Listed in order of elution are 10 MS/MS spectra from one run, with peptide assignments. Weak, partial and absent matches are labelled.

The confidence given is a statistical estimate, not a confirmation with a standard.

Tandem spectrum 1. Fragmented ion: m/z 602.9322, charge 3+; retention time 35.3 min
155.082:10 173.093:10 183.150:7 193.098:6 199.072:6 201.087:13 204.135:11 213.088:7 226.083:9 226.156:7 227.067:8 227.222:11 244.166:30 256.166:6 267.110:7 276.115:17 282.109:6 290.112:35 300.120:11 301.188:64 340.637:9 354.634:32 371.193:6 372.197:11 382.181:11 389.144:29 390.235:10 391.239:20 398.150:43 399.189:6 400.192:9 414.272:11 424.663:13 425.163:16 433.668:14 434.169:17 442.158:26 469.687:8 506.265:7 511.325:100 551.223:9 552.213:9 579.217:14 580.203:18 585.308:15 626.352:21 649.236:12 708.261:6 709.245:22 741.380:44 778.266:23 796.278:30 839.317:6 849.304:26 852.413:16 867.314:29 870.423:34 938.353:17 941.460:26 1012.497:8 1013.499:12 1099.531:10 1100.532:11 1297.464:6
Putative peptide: QDSEHE(-18.01)SAAEDDPLGPK
Confidence: uncertain, 50%
Lower-ranked matches: QDS(-18.01)EHESAAEDDPLGPK, outside chance, 15%; QDSE(-18.01)HESAAEDDPLGPK, outside chance, 15%; QDSEHES(-18.01)AAEDDPLGPK, outside chance, 10%
The peaks do not settle the modification site.
Interpreted peaks for the leading candidate: y2+ at 244.17; y3+ at 301.19; y4+ at 414.27; y5+ at 511.33; y5++ at 256.17; y6+ at 626.35; y7+ at 741.38; y7++ at 371.19; y8+ at 870.42; y9+ at 941.46; y10+ at 1012.50; y11+ at 1099.53; b6+ at 708.26; b6++ at 354.63; b7++ at 398.15; b8++ at 433.67; y2-H2O+ at 226.16; y8-H2O+ at 852.41; b2-H2O+ at 226.08; b2-NH3+ at 227.07; b4-H2O+ at 442.16; b5-H2O+ at 579.22; b5-NH3+ at 580.20; b5-H2O++ at 290.11; b7-NH3+ at 778.27; b7-H2O++ at 389.14; b8-NH3+ at 849.30; b8-H2O++ at 424.66; internal GP at 155.08; internal AE-CO at 173.09; internal E(-18.01)S at 199.07; internal AE at 201.09; internal DP at 213.09; internal EH at 267.11; y11+ isotope at 1100.53

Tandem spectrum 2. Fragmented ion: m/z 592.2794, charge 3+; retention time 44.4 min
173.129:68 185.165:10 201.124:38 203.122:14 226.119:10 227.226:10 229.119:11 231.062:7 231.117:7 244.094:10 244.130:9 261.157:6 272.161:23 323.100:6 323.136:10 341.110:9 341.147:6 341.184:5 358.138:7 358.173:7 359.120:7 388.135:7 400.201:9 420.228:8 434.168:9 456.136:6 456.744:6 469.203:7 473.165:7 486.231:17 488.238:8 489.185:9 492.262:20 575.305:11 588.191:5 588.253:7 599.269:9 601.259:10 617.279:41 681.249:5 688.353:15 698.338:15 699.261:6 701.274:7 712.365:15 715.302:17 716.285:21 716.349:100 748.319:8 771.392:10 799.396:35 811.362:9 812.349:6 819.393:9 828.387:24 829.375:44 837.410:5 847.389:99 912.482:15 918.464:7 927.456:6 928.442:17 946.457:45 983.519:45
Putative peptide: KTEEEVMVLDDQN(-17.03)NK
Confidence: uncertain, 55%
Lower-ranked matches: KTEEEVMVLDDQNN(-17.03)K, outside chance, 15%
The peaks do not settle the modification site.
Interpreted peaks for the leading candidate: y2+ at 261.16; y3+ at 358.17; y4+ at 486.23; y5+ at 601.26; y6+ at 716.29; y7+ at 829.38; y8+ at 928.44; b4+ at 488.24; b5+ at 617.28; b6+ at 716.35; b7+ at 847.39; b8+ at 946.46; y2-NH3+ at 244.13; y3-NH3+ at 341.15; y4-NH3+ at 469.20; y6-NH3+ at 699.26; y7-H2O+ at 811.36; y7-NH3+ at 812.35; b3-H2O+ at 341.18; b5-H2O+ at 599.27; b6-H2O+ at 698.34; a6+ at 688.35; a7+ at 819.39; a8+ at 918.46; internal EV-CO at 201.12; internal VM-CO at 203.12; internal EV at 229.12; internal DD at 231.06; internal VM at 231.12; internal DQ at 244.09; internal DQN(-17.03) at 341.11; internal DDQ at 359.12; internal EEE at 388.14; internal DDQN(-17.03) at 456.14; internal TEEE at 489.19

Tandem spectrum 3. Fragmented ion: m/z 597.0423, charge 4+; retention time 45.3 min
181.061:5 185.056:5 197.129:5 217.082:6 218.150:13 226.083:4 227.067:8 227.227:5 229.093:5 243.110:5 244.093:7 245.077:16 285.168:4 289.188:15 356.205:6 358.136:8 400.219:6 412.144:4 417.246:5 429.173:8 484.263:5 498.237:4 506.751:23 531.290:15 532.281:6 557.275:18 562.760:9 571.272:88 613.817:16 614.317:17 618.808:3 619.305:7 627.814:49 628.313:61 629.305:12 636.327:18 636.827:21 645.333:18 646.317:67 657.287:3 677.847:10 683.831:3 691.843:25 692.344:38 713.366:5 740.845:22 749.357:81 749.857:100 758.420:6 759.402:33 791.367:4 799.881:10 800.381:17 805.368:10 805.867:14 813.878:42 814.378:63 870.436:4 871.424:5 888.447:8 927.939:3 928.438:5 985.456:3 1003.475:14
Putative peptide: RQAQQERDELQDEIN(+0.98)NQAAK
Confidence: probable, 90%
Lower-ranked matches: RQAQQERDELQDEINN(+0.98)QAAK, outside chance, 5%
The peaks do not settle the modification site.
Chemical formula: C95H157N33O39; Error: +3.5 ppm; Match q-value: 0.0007; Order taken from the database: R1-Q2, Q5-D8, A19-K20
Interpreted peaks for the leading candidate: y2+ at 218.15; y3+ at 289.19; y4+ at 417.25; y5+ at 531.29; y6+ at 646.32; y7+ at 759.40; y8+ at 888.45; y9+ at 1003.48; b2+ at 285.17; b3+ at 356.21; b4+ at 484.26; b8++ at 506.75; b9++ at 571.27; b10++ at 627.81; b11++ at 691.84; b12++ at 749.36; b13++ at 813.88; b15++ at 927.94; y4-NH3+ at 400.22; y8-NH3+ at 871.42; y9-H2O+ at 985.46; y14-NH3++ at 814.38; b8-NH3++ at 498.24; b9-NH3++ at 562.76; b10-H2O++ at 618.81; b10-NH3++ at 619.31; b12-NH3++ at 740.85; b13-NH3++ at 805.37; internal DE-CO at 217.08; internal DE-H2O at 227.07; internal NQ at 243.11; internal QD at 244.09; internal DE at 245.08; internal N(+0.98)NQ at 358.14; internal N(+0.98)NQA at 429.17; b10++ isotope at 628.31; b11++ isotope at 692.34; b12++ isotope at 749.86; b13-NH3++ isotope at 805.87; b15++ isotope at 928.44

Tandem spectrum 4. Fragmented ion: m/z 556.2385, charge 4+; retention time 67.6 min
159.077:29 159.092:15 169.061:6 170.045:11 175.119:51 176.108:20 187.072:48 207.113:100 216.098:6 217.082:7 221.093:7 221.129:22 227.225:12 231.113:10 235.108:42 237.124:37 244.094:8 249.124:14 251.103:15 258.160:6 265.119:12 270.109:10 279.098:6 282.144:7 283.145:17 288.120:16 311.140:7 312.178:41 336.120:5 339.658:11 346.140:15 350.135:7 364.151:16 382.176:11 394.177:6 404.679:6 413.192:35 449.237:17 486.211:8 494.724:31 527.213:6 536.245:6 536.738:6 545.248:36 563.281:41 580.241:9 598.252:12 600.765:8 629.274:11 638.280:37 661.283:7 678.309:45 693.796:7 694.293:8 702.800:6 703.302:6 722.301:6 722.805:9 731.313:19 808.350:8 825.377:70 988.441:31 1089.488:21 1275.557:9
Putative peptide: AYFTN(+0.98)YGEGETYFDNHHR
Confidence: probable, 95%
Chemical formula: C100H128N26O33; Error: +5.0 ppm; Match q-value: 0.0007; Order taken from the database: A1-Y2, T4-N5, G9-E10
Interpreted peaks: y1+ at 175.12; y2+ at 312.18; y3+ at 449.24; y4+ at 563.28; y4++ at 282.14; y5+ at 678.31; y5++ at 339.66; y6+ at 825.38; y6++ at 413.19; y7+ at 988.44; y7++ at 494.72; y8+ at 1089.49; y8++ at 545.25; y10+ at 1275.56; y10++ at 638.28; y11++ at 702.80; y12++ at 731.31; b2+ at 235.11; b3+ at 382.18; b5+ at 598.25; y5-NH3+ at 661.28; y6-NH3+ at 808.35; y6-NH3++ at 404.68; y7-NH3++ at 486.21; y8-H2O++ at 536.25; y8-NH3++ at 536.74; y9-H2O++ at 600.77; y10-H2O++ at 629.27; y11-H2O++ at 693.80; y11-NH3++ at 694.29; y12-H2O++ at 722.30; y12-NH3++ at 722.81; b5-H2O+ at 580.24; a2+ at 207.11; internal GE-CO at 159.08; internal GE-H2O at 169.06; internal GE at 187.07; internal TN(+0.98) at 217.08; internal YG at 221.09; internal FT-CO at 221.13; internal FT-H2O at 231.11; internal TY-CO at 237.12; internal GEG at 244.09; internal FT at 249.12; internal N(+0.98)Y-CO at 251.10; internal TY at 265.12; internal GET-H2O at 270.11; internal N(+0.98)Y at 279.10; internal YF-CO at 283.15; internal GET at 288.12; internal YF at 311.14; internal N(+0.98)YG at 336.12; internal FTN(+0.98)-H2O at 346.14; internal YGE at 350.14; internal FTN(+0.98) at 364.15; internal YFTN(+0.98) at 527.21; y11++ isotope at 703.30

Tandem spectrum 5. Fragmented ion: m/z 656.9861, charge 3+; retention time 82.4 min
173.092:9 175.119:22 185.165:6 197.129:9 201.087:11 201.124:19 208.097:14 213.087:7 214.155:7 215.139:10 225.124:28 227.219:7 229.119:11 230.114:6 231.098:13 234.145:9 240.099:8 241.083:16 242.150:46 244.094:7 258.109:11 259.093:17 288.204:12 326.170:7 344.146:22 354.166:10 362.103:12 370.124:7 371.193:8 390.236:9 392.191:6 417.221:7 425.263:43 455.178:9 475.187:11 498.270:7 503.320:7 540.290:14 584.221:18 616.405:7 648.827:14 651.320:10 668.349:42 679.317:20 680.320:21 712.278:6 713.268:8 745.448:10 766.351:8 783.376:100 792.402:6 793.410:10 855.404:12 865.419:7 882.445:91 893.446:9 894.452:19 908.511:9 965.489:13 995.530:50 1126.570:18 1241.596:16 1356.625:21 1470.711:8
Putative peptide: LQQ(+0.98)ELDDMLVDQDHLR
Confidence: probable, 95%
Chemical formula: C82H133N23O31S; Error: +5.4 ppm; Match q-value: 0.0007; Order taken from the database: L1-Q2, E4-L5
Interpreted peaks: y1+ at 175.12; y2+ at 288.20; y3+ at 425.26; y4+ at 540.29; y5+ at 668.35; y6+ at 783.38; y6++ at 392.19; y7+ at 882.45; y8+ at 995.53; y8++ at 498.27; y9+ at 1126.57; y10+ at 1241.60; y11+ at 1356.63; b2+ at 242.15; b3+ at 371.19; y5-NH3+ at 651.32; y6-NH3+ at 766.35; y7-NH3+ at 865.42; b2-NH3+ at 225.12; b3-NH3+ at 354.17; a2+ at 214.16; internal LD-CO at 201.12; internal LD at 229.12; internal QQ(+0.98)-CO at 230.11; internal Q(+0.98)E-CO at 231.10; internal Q(+0.98)E-H2O at 241.08; internal DQ at 244.09; internal QQ(+0.98) at 258.11; internal Q(+0.98)E at 259.09; internal LDD at 344.15; internal DDM at 362.10; internal LDDM at 475.19

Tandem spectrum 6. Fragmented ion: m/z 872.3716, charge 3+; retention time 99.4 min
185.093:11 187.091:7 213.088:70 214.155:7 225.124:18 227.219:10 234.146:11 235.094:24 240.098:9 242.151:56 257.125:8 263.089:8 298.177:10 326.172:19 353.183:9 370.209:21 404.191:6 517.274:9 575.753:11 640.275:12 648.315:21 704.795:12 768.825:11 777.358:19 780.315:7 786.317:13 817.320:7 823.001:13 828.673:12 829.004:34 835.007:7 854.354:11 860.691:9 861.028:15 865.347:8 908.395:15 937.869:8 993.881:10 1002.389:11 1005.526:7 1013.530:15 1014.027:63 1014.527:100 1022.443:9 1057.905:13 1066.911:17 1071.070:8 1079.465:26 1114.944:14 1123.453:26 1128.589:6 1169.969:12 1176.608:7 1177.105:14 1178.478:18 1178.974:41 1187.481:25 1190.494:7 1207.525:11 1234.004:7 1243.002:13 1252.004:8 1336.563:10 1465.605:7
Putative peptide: IQQLEEELEEEQGNMEMLNDR + a calcium ion in place of two protons (+37.947 Da) (site open)
Confidence: probable, 90%
Interpreted peaks: y3+ at 404.19; y4+ at 517.27; y5+ at 648.32; y6+ at 777.36; y7+ at 908.40; y8+ at 1022.44; y9+ at 1079.47; y10+ at 1207.53; y11+ at 1336.56; y12+ at 1465.61; y15++ at 937.87; y16++ at 1002.39; y17++ at 1066.91; y18++ at 1123.45; y19++ at 1187.48; b2+ at 242.15; b3+ at 370.21; y10-NH3+ at 1190.49; y16-NH3++ at 993.88; y17-H2O++ at 1057.91; y18-NH3++ at 1114.94; y19-H2O++ at 1178.48; y19-NH3++ at 1178.97; y20-NH3++ at 1243.00; b2-NH3+ at 225.12; b3-NH3+ at 353.18; a2+ at 214.16; internal QQ at 257.13

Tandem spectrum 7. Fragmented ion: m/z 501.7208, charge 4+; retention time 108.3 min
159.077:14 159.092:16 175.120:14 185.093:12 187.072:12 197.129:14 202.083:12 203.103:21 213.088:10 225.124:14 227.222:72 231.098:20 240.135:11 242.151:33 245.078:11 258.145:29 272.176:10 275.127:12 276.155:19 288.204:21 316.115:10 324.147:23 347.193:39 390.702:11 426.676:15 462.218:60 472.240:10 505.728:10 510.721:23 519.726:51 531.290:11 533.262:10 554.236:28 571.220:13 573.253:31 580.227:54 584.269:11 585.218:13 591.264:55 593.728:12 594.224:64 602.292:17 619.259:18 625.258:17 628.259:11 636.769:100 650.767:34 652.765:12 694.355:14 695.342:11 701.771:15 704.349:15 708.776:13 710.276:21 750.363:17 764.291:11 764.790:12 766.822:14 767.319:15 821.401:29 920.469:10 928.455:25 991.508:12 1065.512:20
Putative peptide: IQTELDNVSC(+45.99)LLEDAEK + a calcium ion in place of two protons (+37.947 Da) (site open)
Confidence: uncertain, 40%
Interpreted peaks: y2+ at 276.16; y3+ at 347.19; y4+ at 462.22; y5+ at 591.26; y6+ at 704.35; y12++ at 710.28; y13++ at 766.82; b2+ at 242.15; b4+ at 472.24; y2-H2O+ at 258.15; y5-H2O+ at 573.25; y12-NH3++ at 701.77; b2-NH3+ at 225.12; internal EDA at 316.12; y13++ isotope at 767.32

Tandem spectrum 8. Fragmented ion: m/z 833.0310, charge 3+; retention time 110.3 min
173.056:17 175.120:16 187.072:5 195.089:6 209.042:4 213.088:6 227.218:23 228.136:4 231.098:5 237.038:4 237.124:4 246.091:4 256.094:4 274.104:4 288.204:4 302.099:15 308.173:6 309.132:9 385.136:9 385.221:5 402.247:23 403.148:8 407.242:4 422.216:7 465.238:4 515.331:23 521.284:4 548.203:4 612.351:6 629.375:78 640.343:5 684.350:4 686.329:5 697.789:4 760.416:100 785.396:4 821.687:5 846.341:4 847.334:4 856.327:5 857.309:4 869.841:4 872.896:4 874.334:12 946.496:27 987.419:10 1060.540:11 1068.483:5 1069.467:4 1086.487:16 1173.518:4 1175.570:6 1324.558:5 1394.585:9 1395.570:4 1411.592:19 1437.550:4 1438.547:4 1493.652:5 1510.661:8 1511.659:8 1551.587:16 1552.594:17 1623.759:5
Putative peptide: N[+0.9840]GETYNGHLVSC[+45.9877]DNWMNINLR
Confidence: probable, 90%
Interpreted peaks: y1+ at 175.12; y2+ at 288.20; y3+ at 402.25; y4+ at 515.33; y5+ at 629.38; y6+ at 760.42; y7+ at 946.50; y8+ at 1060.54; y9+ at 1175.57; y10+ at 1324.56; y11+ at 1411.59; y12+ at 1510.66; y13+ at 1623.76; b2+ at 173.06; b3+ at 302.10; b4+ at 403.15; b8+ at 874.33; b9+ at 987.42; b10+ at 1086.49; b11+ at 1173.52; b13+ at 1437.55; b14+ at 1551.59; y3-NH3+ at 385.22; y5-NH3+ at 612.35; y7-NH3++ at 465.24; y11-NH3++ at 697.79; b4-H2O+ at 385.14; b5-H2O+ at 548.20; b8-H2O+ at 856.33; b8-NH3+ at 857.31; b10-H2O+ at 1068.48; b10-NH3+ at 1069.47; a3+ at 274.10; a8+ at 846.34; internal GE at 187.07; internal GH at 195.09; internal SC[+45.9877]-CO at 209.04; internal ET-H2O at 213.09; internal NI at 228.14; internal ET at 231.10; internal SC[+45.9877] at 237.04; internal MN at 246.09; internal GHL at 308.17; internal NGH at 309.13; internal GHLV at 407.24; internal NGHL at 422.22; b13+ isotope at 1438.55; y12+ isotope at 1511.66; b14+ isotope at 1552.59

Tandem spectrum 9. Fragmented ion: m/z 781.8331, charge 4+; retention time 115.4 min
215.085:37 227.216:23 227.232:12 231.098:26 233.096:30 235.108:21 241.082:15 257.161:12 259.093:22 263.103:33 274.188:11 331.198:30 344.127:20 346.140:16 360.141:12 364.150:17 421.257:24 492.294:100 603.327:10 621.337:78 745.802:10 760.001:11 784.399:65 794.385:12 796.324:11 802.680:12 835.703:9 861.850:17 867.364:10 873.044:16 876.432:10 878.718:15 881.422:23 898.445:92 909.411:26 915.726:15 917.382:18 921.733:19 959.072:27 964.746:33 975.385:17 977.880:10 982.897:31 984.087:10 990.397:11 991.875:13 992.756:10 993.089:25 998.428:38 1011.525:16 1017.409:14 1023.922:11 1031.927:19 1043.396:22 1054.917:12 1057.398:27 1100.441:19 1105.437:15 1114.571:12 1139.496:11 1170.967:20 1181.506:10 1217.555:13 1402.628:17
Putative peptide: MTEEEVETLLAGHEDANGC(+45.99)INYEAFVR, carrying a calcium ion in place of two protons (+37.947 Da) at an undetermined site
Confidence: uncertain, 40%
Interpreted peaks: y2+ at 274.19; y3+ at 421.26; y4+ at 492.29; y5+ at 621.34; y6+ at 784.40; y7+ at 898.45; y8+ at 1011.53; y10+ at 1217.56; y12+ at 1402.63; y17++ at 975.39; y18++ at 1031.93; y21+++ at 802.68; y22+++ at 835.70; y23+++ at 878.72; y24+++ at 921.73; y25+++ at 964.75; y26+++ at 998.43; b2+ at 233.10; b15++ at 861.85; b18++ at 982.90; b19++ at 1057.40; b21++ at 1170.97; y2-NH3+ at 257.16; y5-H2O+ at 603.33; y7-NH3+ at 881.42; b2-H2O+ at 215.09; b3-H2O+ at 344.13; internal TE at 231.10; internal EE-H2O at 241.08; internal EE at 259.09; internal YEA-H2O at 346.14; internal TEE at 360.14; internal YEA at 364.15

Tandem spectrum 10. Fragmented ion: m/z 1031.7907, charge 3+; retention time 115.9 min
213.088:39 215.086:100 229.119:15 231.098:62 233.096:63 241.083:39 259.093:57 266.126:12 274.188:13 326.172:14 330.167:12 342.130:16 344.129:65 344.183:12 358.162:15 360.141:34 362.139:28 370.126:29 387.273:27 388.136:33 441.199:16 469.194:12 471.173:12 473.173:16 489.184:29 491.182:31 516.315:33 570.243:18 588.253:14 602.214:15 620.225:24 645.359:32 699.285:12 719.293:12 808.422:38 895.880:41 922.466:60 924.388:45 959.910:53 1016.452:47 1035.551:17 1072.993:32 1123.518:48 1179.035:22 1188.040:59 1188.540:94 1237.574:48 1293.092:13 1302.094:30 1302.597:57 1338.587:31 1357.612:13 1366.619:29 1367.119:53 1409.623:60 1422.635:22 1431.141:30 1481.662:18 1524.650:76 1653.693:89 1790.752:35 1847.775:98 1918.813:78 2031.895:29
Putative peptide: MTEEEVETLLAGHEDAN[-17.0265]GC[+45.9877]INYEELVR
Confidence: uncertain, 40%
Interpreted peaks: y2+ at 274.19; y3+ at 387.27; y4+ at 516.32; y5+ at 645.36; y6+ at 808.42; y7+ at 922.47; y8+ at 1035.55; y11+ at 1338.59; y12+ at 1409.62; y13+ at 1524.65; y14+ at 1653.69; y15+ at 1790.75; y15++ at 895.88; y16+ at 1847.78; y16++ at 924.39; y17+ at 1918.81; y17++ at 959.91; y18+ at 2031.90; y18++ at 1016.45; y19++ at 1072.99; y20++ at 1123.52; y21++ at 1188.04; y22++ at 1237.57; y23++ at 1302.09; y24++ at 1366.62; y25++ at 1431.14; y26++ at 1481.66; b2+ at 233.10; b3+ at 362.14; b4+ at 491.18; b5+ at 620.23; b6+ at 719.29; y21-H2O++ at 1179.04; y23-H2O++ at 1293.09; y24-H2O++ at 1357.61; b2-H2O+ at 215.09; b3-H2O+ at 344.13; b4-H2O+ at 473.17; b5-H2O+ at 602.21; internal TE-H2O at 213.09; internal EV at 229.12; internal TE at 231.10; internal EE-H2O at 241.08; internal EE at 259.09; internal AGH at 266.13; internal ETL-H2O at 326.17; internal VET at 330.17; internal TEE-H2O at 342.13; internal ETL at 344.18; internal EEV at 358.16; internal TEE at 360.14; internal EEE-H2O at 370.13; internal EEE at 388.14; internal TEEE at 489.18; y21++ isotope at 1188.54; y23++ isotope at 1302.60; y24++ isotope at 1367.12

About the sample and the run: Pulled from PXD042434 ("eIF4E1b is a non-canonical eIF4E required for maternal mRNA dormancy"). The analysed material came from Danio rerio. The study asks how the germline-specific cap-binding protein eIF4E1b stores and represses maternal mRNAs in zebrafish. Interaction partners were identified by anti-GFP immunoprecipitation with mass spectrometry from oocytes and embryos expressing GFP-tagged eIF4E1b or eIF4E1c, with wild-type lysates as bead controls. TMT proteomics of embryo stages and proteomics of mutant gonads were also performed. Anti-GFP agarose immunoprecipitation from oocyte or embryo lysates, on-bead tryptic digestion; nanoLC (PepMap C18, 120 min gradient) on Orbitrap Exploris 480 or Orbitrap Eclipse with FAIMS, data-dependent acquisition. Enzymatic digestion was performed using trypsin. Acquired with HCD fragmentation.